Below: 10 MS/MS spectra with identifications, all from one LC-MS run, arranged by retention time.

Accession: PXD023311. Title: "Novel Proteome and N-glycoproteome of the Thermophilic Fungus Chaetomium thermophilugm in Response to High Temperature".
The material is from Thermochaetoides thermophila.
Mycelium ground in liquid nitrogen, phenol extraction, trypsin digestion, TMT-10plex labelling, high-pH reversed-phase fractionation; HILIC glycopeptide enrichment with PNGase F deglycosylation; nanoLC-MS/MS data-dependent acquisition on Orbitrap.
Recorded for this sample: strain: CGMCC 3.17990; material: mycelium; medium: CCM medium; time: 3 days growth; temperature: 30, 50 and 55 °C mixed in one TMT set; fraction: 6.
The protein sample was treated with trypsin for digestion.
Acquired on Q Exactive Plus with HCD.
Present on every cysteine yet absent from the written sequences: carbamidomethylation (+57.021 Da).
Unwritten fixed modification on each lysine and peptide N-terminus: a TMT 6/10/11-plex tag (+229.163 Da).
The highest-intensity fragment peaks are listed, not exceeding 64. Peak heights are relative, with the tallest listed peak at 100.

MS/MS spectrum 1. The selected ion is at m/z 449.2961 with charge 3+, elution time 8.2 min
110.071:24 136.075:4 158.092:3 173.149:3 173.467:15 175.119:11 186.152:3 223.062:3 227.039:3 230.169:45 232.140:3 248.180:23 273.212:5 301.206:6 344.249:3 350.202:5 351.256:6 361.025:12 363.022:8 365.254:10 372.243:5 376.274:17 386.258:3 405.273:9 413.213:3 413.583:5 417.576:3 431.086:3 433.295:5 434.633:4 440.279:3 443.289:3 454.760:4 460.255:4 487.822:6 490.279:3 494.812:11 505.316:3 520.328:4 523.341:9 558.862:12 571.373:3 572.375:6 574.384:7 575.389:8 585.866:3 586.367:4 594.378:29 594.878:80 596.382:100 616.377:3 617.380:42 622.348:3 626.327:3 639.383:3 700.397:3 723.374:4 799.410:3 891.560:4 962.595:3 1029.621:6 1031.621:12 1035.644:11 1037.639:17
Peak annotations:
y1	376.274
y3	520.328
y4	617.380
y5++	487.822
y6++	523.341
b1	301.206
b2	372.243
b3++	365.254
a1	273.212
a2	344.249
precursor-H2O+++	443.289
tag ion	230.169
Best match: AAKPGSK (confident, 98%)
Chemical formula: C52[13C]12H111N12[15N]3O15
Theoretical neutral mass: 1344.8698 Da
From protein: Brix domain-containing protein (CTHT_0004820, G0RXZ3)
Precursor neutral mass: 1344.866 Da
Order taken from the database: G5-S6

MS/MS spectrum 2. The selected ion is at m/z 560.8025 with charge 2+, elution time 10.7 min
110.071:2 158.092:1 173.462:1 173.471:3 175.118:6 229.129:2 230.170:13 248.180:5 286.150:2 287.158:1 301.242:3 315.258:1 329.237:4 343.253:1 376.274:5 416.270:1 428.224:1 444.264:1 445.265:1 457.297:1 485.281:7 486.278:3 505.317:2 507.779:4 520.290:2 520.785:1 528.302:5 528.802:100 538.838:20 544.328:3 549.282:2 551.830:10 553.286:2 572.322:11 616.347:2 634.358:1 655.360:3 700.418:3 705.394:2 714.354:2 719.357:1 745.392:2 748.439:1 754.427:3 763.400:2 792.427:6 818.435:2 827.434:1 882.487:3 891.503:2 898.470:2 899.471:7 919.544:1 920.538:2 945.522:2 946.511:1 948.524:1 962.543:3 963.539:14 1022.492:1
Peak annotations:
y1	175.118
y4	549.282
b1	343.253
b2	457.297
b3	572.322
b4	719.357
y1-NH3	158.092
y2-NH3	286.150
y4-CH4SO	485.281
y6-CH4SO	714.354
b4-CH4SO	655.360
b5-CH4SO	754.427
b6-CH4SO	882.487
a1	315.258
a3	544.328
precursor-CH4SO++	528.802
tag ion	230.170
Best match: LNDM(+15.99)VQR (fairly confident, 90%)
Chemical formula: C43[13C]4H82N13[15N]O15S
Theoretical neutral mass: 1119.5909 Da
From protein: Beta-glucosidase cel3A (CTHT_0064940, G0SG40)
Precursor neutral mass: 1119.590 Da
Order taken from the database: V5-Q6

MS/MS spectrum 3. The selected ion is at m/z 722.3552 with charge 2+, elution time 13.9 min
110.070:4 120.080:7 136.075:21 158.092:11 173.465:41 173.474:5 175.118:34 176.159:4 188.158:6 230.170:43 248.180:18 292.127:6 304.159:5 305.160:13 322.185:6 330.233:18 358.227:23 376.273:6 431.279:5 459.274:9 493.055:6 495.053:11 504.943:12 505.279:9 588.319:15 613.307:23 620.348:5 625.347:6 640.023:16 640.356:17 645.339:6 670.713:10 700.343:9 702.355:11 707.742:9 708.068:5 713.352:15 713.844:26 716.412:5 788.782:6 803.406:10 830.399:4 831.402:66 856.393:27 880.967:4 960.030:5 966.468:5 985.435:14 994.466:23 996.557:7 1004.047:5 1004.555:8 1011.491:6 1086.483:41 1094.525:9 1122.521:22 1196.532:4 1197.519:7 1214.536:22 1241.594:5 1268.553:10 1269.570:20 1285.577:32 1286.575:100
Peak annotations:
y1	175.118
y2	322.185
y4	613.307
y7	856.393
y8	985.435
y9	1086.483
b1	358.227
b2	459.274
b3	588.319
b4	645.339
b5	702.355
b6	831.402
b7	994.466
b8	1122.521
y1-NH3	158.092
y2-NH3	305.160
a1	330.233
a2	431.279
a6	803.406
a7	966.468
a8	1094.525
precursor-H2O++	713.352
precursor-NH3++	713.844
int. YQ	292.127
immonium F	120.080
immonium Y	136.075
tag ion	230.170
Best match: QTEGGEYQFR (confident, 99%)
Chemical formula: C60[13C]4H95N16[15N]O21
Theoretical neutral mass: 1442.6993 Da
From protein: Uncharacterized protein (CTHT_0048400, G0SB01)
Precursor neutral mass: 1442.696 Da
Order taken from the database: none

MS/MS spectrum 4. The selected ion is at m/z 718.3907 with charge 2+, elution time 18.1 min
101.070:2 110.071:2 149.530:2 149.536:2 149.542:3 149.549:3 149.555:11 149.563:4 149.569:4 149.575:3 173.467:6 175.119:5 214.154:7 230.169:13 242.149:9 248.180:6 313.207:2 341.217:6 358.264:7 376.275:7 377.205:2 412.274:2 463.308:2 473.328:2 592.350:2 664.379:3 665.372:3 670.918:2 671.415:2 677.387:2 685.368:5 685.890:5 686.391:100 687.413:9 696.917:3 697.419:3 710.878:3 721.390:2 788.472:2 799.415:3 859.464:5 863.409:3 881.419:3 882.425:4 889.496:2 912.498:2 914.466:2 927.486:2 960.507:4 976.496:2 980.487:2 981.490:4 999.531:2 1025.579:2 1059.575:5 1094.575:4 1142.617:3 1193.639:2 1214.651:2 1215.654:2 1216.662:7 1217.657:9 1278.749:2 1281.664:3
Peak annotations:
y1	175.119
y6	687.413
y8	859.464
y9	960.507
y10	1059.575
b1	377.205
b6	863.409
b7	976.496
b2-CH4SO	412.274
b5-CH4SO	685.368
b6-CH4SO	799.415
b7-CH4SO	912.498
b8-CH4SO	1025.579
precursor-CH4SO++	686.391
tag ion	230.169
Best match: M(+15.99)VTGDNILTAR (fairly confident, 90%)
Chemical formula: C57[13C]4H107N16[15N]O20S
Theoretical neutral mass: 1434.7704 Da
From protein: Calcium-transporting ATPase (CTHT_0049840, G0SBD2)
Precursor neutral mass: 1434.767 Da
Order taken from the database: G4-D5, L8-A10

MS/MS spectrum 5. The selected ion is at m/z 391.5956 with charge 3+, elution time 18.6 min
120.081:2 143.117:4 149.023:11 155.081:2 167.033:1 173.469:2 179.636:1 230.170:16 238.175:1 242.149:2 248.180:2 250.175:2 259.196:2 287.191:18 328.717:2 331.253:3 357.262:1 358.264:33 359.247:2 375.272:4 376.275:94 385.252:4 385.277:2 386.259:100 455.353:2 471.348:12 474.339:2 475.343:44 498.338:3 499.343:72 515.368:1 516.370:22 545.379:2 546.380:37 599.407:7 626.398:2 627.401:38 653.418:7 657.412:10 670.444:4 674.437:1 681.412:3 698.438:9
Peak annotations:
y1	376.275
y2	475.343
y2++	238.175
y3	546.380
y4	674.437
b1	287.191
b2	386.259
b3	499.343
b4	627.401
b5	698.438
y1-NH3	359.247
y4-NH3	657.412
b5-NH3	681.412
a1	259.196
a2	358.264
a3	471.348
a4	599.407
a5	670.444
int. LQ	242.149
tag ion	230.170
Best match: GVLQAVK (confident, 99%)
Chemical formula: C48[13C]8H99N11[15N]2O13
Theoretical neutral mass: 1171.7694 Da
From protein: Enolase (CTHT_0067300, G0SGR6)
Precursor neutral mass: 1171.765 Da
Order taken from the database: none

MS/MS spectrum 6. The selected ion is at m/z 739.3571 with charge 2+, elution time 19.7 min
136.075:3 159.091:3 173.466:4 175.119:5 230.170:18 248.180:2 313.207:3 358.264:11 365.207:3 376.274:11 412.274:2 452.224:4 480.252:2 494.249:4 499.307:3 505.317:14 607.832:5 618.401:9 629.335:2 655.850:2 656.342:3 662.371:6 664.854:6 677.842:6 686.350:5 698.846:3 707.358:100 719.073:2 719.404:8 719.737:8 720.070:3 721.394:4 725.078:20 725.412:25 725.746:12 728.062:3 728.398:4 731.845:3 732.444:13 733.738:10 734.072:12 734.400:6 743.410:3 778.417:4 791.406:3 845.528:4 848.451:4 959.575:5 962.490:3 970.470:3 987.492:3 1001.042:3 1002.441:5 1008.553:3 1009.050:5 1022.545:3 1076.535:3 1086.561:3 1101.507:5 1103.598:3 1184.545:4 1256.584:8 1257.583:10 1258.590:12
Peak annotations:
y1	175.119
y3	452.224
y7	1002.441
y8	1101.507
b2-CH4SO	412.274
b3-CH4SO	499.307
b4-CH4SO	662.371
b5-CH4SO	848.451
b6-CH4SO	962.490
b7-CH4SO	1076.535
precursor-CH4SO++	707.358
immonium Y	136.075
immonium W	159.091
tag ion	230.170
Best match: M(+15.99)VSYWNNYR (fairly confident, 90%)
Chemical formula: C64[13C]4H97N16[15N]O18S
Theoretical neutral mass: 1476.7023 Da
From protein: Metalloprotease MEP1-like protein (CTHT_0064060, G0SEK4)
Precursor neutral mass: 1476.700 Da
Order taken from the database: S3-N6, N7-Y8

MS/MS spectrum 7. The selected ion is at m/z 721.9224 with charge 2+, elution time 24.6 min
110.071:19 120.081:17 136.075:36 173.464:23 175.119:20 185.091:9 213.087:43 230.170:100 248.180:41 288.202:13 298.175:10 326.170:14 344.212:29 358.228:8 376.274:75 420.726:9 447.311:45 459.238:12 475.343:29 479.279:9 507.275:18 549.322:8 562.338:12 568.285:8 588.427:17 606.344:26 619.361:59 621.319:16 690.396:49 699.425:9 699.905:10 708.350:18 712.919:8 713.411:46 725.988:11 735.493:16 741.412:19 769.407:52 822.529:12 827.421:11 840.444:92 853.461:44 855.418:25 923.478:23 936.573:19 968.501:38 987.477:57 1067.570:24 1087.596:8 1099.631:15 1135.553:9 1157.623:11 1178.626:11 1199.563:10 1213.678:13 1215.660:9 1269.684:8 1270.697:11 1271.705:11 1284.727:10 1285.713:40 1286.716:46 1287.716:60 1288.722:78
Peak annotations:
y1	376.274
y2	475.343
y3	588.427
y4	735.493
y5	822.529
y6	936.573
y7	1099.631
b1	344.212
b2	507.275
b3	621.319
b4	708.350
b5	855.418
b6	968.501
b7	1067.570
a2	479.279
a5	827.421
precursor-H2O++	712.919
precursor-NH3++	713.411
immonium F	120.081
immonium Y	136.075
tag ion	230.170
Best match: NYNSFLVK (confident, 99%)
Chemical formula: C62[13C]8H109N13[15N]2O17
Theoretical neutral mass: 1441.8335 Da
From protein: Putative 60S ribosomal protein (CTHT_0070250, G0SHJ6)
Precursor neutral mass: 1441.830 Da
Order taken from the database: none

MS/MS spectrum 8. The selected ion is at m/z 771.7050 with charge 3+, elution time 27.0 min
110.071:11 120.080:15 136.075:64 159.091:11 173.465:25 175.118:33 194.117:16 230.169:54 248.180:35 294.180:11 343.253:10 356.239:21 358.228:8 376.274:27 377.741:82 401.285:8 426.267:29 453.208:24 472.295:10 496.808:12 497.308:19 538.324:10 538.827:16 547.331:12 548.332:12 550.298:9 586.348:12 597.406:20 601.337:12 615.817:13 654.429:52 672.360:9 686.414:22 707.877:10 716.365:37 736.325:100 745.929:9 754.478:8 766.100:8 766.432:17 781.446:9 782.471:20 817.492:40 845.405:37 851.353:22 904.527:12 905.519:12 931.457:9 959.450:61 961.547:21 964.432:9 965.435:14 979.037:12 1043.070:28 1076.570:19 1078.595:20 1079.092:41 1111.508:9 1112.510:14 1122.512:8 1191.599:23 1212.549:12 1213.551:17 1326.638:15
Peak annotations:
y1	175.118
y3	401.285
y5	597.406
y6	654.429
y7	817.492
y8	904.527
y9	961.547
y10	1076.570
y11	1191.599
b1	343.253
b2	472.295
b3	601.337
b4	716.365
b5	845.405
b6	959.450
b7	1122.512
a6	931.457
immonium Y	136.075
tag ion	230.169
Best match: LEEDENYDDGSYGPVLLR (confident, 99%)
Chemical formula: C98[13C]4H154N23[15N]O37
Theoretical neutral mass: 2312.1011 Da
From protein: Peroxidase (CTHT_0054130, G0SBM7)
Precursor neutral mass: 2312.093 Da
Order taken from the database: P14-V15

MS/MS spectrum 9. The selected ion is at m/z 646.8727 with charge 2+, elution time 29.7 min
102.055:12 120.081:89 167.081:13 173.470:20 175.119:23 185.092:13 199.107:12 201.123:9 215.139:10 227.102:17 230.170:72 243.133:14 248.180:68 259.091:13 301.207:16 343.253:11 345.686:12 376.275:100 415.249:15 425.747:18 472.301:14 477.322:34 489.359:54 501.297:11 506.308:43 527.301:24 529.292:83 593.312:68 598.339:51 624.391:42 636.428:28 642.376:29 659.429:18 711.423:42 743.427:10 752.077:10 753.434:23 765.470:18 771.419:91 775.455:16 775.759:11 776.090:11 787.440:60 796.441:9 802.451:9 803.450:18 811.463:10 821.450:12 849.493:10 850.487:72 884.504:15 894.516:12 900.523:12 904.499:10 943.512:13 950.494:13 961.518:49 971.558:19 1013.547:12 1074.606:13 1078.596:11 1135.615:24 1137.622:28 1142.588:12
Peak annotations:
y1	175.119
y4	506.308
y7	821.450
y8	950.494
b1	343.253
b2	472.301
b5	787.440
b6	900.523
b7	971.558
immonium E	102.055
immonium F	120.081
tag ion	230.170
Best match: LEISDLAFR (confident, 99%)
Chemical formula: C56[13C]4H98N13[15N]O17
Theoretical neutral mass: 1291.7339 Da
From protein: Guanylate kinase-like domain-containing protein (CTHT_0071520, G0SFN8)
Precursor neutral mass: 1291.731 Da
Order taken from the database: I3-D5
Likely co-fragmented peptide: ANNLEIEEVETDVKNPSEEFLK (5+, m/z 647.75): y1 376.275, b2 415.249, y2 489.359, b3 529.292, y3 636.428, b4 642.376, y4 765.470, b5 771.419, b6 884.504, y5 894.516, b7 1013.547, y7 1078.596, b8 1142.588

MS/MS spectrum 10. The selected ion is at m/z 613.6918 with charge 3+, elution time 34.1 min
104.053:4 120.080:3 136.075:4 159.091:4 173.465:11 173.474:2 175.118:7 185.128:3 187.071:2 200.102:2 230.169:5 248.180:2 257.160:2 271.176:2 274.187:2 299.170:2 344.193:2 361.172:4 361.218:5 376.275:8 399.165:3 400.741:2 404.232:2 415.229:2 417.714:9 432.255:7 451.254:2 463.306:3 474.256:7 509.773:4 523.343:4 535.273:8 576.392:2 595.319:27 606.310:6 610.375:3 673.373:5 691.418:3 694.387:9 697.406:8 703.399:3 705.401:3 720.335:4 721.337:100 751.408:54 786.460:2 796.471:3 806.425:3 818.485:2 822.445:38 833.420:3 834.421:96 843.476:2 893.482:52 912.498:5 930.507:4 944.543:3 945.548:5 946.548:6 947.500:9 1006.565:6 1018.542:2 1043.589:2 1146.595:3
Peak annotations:
y1	376.275
y2	523.343
y3	610.375
y4	697.406
y5	796.471
b4	673.373
b5	786.460
b6	843.476
b7	930.507
b8	1043.589
b7-H2O	912.498
immonium F	120.080
tag ion	230.169
Best match: IDNTIGSLVSSFK (fairly confident, 90%)
Chemical formula: C77[13C]8H141N17[15N]2O25
Theoretical neutral mass: 1838.0555 Da
From protein: DUF1941 family protein (CTHT_0070050, G0SHH6)
Precursor neutral mass: 1838.054 Da
Order taken from the database: I1-T4